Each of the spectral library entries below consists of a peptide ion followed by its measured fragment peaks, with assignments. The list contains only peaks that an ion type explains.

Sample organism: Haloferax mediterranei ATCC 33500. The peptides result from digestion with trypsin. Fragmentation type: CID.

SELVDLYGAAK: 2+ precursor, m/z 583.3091
86.096 332 "imm. L/I"
102.055 83 "imm. E"
189.084 424 "a2"
199.070 111 "b2-H2O"
200.101 96 "int GAA"
217.082 1000 "b2"
218.148 189 "y2"
302.166 83 "a3"
328.185 90 "int LVD"
329.186 106 "y4-NH3"
330.163 351 "b3"
429.230 237 "b4"
509.273 221 "y5"
526.240 136 "b5-H2O"
622.362 143 "y6"
737.385 417 "y7"
836.444 322 "y8"
949.537 284 "y9"
Certainty: 99%